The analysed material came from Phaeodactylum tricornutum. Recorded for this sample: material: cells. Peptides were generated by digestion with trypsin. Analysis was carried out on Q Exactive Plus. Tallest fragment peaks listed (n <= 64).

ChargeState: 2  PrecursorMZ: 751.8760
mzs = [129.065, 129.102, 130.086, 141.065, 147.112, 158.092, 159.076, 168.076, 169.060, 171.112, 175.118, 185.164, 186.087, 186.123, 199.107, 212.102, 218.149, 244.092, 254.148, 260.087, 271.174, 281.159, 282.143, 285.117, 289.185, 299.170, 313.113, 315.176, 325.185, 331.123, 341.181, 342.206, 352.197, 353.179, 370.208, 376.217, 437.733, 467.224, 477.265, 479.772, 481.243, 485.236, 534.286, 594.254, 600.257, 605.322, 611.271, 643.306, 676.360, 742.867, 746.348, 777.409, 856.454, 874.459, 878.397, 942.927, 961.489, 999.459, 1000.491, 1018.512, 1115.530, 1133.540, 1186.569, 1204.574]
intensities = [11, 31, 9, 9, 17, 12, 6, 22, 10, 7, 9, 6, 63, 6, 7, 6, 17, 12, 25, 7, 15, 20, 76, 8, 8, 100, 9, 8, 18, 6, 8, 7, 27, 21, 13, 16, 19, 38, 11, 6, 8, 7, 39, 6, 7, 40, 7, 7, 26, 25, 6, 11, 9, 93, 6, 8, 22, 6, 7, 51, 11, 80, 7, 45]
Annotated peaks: internal AG 129.07, y1-H2O 129.10, y1-NH3 130.09, internal GT-H2O 141.07, y1 147.11, a2 158.09, internal GT 159.08, b2-H2O 168.08, b2-NH3 169.06, internal GL 171.11, b2 186.09, internal PT 199.11, y2 218.15, internal AN(deam)G 244.09, internal N(deam)GS 260.09, a3 271.17, b3-H2O 281.16, b3-NH3 282.14, y3 289.19, b3 299.17, internal AN(deam)GS 331.12, internal PTAA 341.18, b4-H2O 352.20, b4-NH3 353.18, b4 370.21, y4 376.22, y10++ 437.73, b5-H2O 467.22, y5 477.27, b5 485.24, y6 534.29, y7 605.32, b7-H2O 611.27, y8 676.36, p-H2O++ 742.87, y9 777.41, y10-H2O 856.45, y10 874.46, y11 961.49, y12 1018.51, y13-H2O 1115.53, y13 1133.54, y14-H2O 1186.57, y14 1204.57
Peptide call: QGLAN(deam)GSPTAAGTSAAK
ID confidence: firm
Precursor mass error: +0.1 ppm | Explained intensity: 87% | Cleavages seen: 15 of 16 | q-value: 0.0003 | Protein match: Uncharacterized protein (PTTT1_LOCUS12779, A0A8J9X1P6) | Residues: 288-304 | Species: Phaeodactylum tricornutum | Observed mass: 1501.737 Da